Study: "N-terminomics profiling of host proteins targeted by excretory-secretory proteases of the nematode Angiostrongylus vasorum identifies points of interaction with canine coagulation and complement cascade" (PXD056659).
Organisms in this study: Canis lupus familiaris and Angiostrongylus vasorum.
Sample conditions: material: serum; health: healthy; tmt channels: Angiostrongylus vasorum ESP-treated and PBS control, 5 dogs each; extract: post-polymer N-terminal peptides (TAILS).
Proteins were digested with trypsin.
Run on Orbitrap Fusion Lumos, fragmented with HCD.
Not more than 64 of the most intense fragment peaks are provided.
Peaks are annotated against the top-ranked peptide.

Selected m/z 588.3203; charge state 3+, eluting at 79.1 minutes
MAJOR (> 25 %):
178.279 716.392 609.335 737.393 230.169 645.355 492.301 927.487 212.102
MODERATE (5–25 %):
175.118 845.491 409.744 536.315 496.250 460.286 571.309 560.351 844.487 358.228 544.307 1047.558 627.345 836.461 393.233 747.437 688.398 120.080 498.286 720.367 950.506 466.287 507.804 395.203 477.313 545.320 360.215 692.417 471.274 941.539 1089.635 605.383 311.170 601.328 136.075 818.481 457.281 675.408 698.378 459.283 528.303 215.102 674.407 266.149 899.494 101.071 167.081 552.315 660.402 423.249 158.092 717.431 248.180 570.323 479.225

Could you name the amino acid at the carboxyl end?
It is arginine (R).

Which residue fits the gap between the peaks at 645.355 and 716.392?
Spacing 71.037 -> alanine (A), residue mass 71.037.

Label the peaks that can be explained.
  101.071 Imm-Q
  136.075 Imm-Y
  158.092 y1-NH3
  175.118 y1
  230.169 intact tag
  311.170 PNV internal
  358.228 b1
  395.203 y3
  479.225 y4-NH3
  496.250 y4
  544.307 b2
  552.315 PNVQL internal
  609.335 y5
  627.345 b3-H2O
  645.355 b3
  688.398 a4
  698.378 b4-H2O
  716.392 b4
  720.367 y6-NH3
  737.393 y6
  836.461 y7
  899.494 a6
  927.487 b6
  950.506 y8
  1047.558 y9

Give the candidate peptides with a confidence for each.
[TMT6plex]-QWTAPNVQLTGYR
Probability correct: 99%

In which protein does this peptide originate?
Fibronectin (FN1, Q28275, Canis lupus), residues 1690 to 1702 (shared; other genes: 2).